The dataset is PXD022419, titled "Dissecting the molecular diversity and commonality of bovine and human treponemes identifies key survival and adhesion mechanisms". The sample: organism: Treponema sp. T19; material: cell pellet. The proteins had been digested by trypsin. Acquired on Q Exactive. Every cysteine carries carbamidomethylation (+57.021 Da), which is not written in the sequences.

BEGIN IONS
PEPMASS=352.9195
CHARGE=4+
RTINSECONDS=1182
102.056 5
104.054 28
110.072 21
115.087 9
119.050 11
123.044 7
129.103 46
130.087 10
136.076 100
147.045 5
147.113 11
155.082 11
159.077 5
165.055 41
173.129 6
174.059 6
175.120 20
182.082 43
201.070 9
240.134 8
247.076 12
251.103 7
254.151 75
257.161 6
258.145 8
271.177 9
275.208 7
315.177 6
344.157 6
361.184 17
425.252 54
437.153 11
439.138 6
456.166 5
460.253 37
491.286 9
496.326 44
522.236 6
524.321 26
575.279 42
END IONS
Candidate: CAHSIADYSEKK (confidence 90%)
Modifications: only the fixed ones | Calculated monoisotopic mass: 1407.6453 Da | Mass error: +2.6 ppm | Cleavages seen: 4 of 11 | Source protein: Malate dehydrogenase (Oxaloacetate-decarboxylating) (HMPREF9195_00503, A0AA87NTG2) | Neutral mass: 1407.649 Da | Residues the ladder does not order: C1-S4, I5-Y8, S9-E10
Annotation: [(102.056, "E immonium"), (110.072, "H immonium"), (129.103, "y1-H2O"), (130.087, "y1-NH3"), (136.076, "Y immonium"), (147.113, "y1"), (275.208, "y2"), (456.166, "b4"), (491.286, "y4")]